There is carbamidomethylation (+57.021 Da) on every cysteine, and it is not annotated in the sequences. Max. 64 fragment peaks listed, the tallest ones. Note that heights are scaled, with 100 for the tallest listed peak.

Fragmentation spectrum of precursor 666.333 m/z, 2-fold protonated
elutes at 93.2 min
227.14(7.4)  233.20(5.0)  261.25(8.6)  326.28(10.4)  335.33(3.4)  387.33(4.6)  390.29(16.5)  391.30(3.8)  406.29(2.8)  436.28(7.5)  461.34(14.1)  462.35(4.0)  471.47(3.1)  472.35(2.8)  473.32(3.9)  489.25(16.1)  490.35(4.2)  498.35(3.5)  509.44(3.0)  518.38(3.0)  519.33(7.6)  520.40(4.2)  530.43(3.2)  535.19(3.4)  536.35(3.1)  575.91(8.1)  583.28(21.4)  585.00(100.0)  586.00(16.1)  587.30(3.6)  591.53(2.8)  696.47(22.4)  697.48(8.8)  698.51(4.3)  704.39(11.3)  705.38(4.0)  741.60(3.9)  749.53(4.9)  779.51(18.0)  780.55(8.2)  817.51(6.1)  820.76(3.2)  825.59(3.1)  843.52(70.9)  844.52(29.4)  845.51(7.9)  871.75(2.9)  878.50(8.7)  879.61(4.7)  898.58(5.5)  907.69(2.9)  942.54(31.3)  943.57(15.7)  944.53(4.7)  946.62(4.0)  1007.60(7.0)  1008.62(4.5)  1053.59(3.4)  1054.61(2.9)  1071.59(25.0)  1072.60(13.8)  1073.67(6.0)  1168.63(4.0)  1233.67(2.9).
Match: YPEVFIM(+15.99)TSTK (high)
Formula: C61H94N12O19S
Calculated monoisotopic mass: 1330.6479 Da
Matched intensity: 69%
Bond coverage: 8 of 10
Protein match: Prolyl oligopeptidase (B9G79_02160, A0A1Z3N4W7)
Protein positions: 633-643
Taxon: Bdellovibrio bacteriovorus
Neutral mass: 1330.651 Da
Residues whose order the peaks leave open: S9-K11
Peak identities: 335.33 [y3]; 436.28 [y4]; 583.28 [y5]; 696.47 [y6]; 843.52 [y7]; 942.54 [y8]; 1071.59 [y9]; 1168.63 [y10]; 585.00 [y10^2]; 261.25 [b2]; 390.29 [b3]; 489.25 [b4]; 749.53 [b6]; 1053.59 [y9-H2O]; 575.91 [y10-H2O^2]; 878.50 [b7-H2O]; 233.20 [a2]; 461.34 [a4]; 391.30 [b3 13C]; 490.35 [b4 13C]; 697.48 [y6 13C]; 844.52 [y7 13C]; 879.61 [b7-H2O 13C]; 943.57 [y8 13C]; 1072.60 [y9 13C]

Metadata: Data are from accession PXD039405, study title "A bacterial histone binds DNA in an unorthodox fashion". Sample details: organism: Bdellovibrio bacteriovorus; material: cells; extract: sucrose gradient top fraction (soluble cytosolic proteins); method: LTQ Orbitrap Velos, CID, 120 min stepped gradient. Digestion was done with trypsin. How were the ions fragmented? By CID. Fragment m/z values are accurate only to about 0.5.